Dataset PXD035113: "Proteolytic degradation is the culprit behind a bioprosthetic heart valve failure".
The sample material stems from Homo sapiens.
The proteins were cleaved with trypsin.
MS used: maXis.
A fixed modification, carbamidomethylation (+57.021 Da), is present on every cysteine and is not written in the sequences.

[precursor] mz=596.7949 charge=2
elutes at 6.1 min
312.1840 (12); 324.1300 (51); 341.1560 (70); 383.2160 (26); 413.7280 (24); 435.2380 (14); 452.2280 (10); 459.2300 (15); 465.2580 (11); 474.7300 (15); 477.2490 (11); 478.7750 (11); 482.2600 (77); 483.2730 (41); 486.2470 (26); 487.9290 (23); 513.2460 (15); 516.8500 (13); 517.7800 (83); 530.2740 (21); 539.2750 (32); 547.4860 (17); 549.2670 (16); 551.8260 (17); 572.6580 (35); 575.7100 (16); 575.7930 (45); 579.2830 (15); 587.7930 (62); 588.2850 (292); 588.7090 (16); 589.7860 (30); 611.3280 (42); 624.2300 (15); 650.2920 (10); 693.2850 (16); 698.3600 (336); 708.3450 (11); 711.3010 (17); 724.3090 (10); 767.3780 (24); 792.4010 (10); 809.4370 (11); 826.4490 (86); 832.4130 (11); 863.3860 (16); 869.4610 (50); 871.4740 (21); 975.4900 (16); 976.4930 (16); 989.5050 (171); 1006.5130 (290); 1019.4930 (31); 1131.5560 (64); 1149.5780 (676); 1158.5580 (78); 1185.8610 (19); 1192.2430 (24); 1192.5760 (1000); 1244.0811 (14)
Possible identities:
1. (+43.01)-DAHKSEVAHR	55%
2. DAHK(+43.01)SEVAHR	30%
The fragments leave the site open.
Source protein: Albumin (ALB, P02768); Residues: 25-34; Species: Homo sapiens; Precursor neutral mass: 1191.575 Da
Fragment annotation for the first candidate: 383.2160 [y3], 413.7280 [y7^2+], 465.2580 [y4-NH3], 482.2600 [y8^2+], 517.7800 [y9^2+], 587.7930 [precursor-H2O^2+], 588.2850 [precursor-NH3^2+], 611.3280 [y5], 698.3600 [y6], 711.3010 [b6], 809.4370 [y7-NH3], 826.4490 [y7]